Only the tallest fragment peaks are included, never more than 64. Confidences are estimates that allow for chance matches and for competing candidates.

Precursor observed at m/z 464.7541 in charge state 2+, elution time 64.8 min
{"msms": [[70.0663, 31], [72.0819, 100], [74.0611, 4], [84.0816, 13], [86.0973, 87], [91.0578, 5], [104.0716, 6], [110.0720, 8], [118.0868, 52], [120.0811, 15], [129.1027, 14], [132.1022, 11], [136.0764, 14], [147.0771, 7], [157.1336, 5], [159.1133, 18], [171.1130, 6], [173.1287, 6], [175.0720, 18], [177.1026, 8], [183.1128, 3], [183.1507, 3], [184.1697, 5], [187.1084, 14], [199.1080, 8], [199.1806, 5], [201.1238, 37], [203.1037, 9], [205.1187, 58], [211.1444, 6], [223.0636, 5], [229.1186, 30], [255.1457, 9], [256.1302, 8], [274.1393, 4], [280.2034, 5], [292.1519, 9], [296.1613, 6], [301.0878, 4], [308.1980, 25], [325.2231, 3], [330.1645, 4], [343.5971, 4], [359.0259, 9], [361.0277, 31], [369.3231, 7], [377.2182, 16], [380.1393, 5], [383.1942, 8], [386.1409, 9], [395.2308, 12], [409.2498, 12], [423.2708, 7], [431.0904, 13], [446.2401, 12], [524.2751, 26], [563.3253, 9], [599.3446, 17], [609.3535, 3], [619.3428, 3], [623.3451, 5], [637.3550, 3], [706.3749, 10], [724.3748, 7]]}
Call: VETPPLSSV
Reliability: almost certain
Modified residues: none
Chemical formula: C41H69N9O15
Calculated mass: 927.4913 Da
Error: +2.5 ppm
Cleavages seen: 6 of 8
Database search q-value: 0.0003
Source protein: GTPase-activating protein and VPS9 domain-containing protein 1 (GAPVD1, Q14C86)
Organism: Homo sapiens
Observed mass: 927.494 Da
Residues the ladder does not order: V1-E2
Explained peaks:
mz,ion
72.0819,immonium V
86.0973,immonium L/I
205.1187,y2
118.0868,y1
201.1238,a2
70.0663,immonium P
229.1186,b2
524.2751,b5
308.1980,internal PPL
175.0720,internal SS
599.3446,y6
187.1084,y2-H2O
395.2308,internal PPLS
706.3749,b7-H2O
292.1519,y3
199.1080,internal TP
147.0771,internal SS-CO
724.3748,b7
171.1130,internal TP-CO
211.1444,internal PL
296.1613,internal TPP
74.0611,immonium T
330.1645,b3
274.1393,y3-H2O
619.3428,b6-H2O
637.3550,b6
183.1507,internal PL-CO

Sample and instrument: The analysed material came from Homo sapiens. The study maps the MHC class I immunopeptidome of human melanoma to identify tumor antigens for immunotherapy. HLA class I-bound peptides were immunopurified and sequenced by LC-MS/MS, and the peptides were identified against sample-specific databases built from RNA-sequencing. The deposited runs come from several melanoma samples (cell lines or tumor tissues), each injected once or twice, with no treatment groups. The sample: extract: MHC class I immunoprecipitated peptides. Data were acquired on peptides that had not been treated with a protease. The data come from orbitrap.